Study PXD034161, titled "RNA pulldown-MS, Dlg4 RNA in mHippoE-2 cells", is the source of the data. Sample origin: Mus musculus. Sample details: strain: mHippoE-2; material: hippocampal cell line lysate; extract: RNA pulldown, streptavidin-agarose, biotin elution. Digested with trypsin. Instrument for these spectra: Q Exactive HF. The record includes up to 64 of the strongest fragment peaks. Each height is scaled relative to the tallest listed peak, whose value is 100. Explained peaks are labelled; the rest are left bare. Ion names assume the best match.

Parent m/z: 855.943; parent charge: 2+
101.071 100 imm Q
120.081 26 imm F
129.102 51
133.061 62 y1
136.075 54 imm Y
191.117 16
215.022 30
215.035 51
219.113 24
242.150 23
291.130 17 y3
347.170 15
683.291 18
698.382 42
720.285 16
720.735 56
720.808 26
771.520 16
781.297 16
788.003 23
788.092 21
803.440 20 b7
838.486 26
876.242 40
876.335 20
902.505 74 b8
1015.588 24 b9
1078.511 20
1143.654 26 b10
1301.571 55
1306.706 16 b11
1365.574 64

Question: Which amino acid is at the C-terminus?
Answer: It is asparagine (N).

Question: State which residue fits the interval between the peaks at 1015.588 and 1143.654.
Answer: Gap of 128.066 observed, consistent with residue mass 128.059 for glutamine (Q).

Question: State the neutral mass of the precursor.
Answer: The expression (m/z − 1.00728) × 2 evaluates to 1709.871 Da.

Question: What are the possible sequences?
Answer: KLFASQQVLQYNSAN
Chance of being right: 0.99

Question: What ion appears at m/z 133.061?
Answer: That peak, m/z 133.061, is y1: the last residue (N), charge 1+.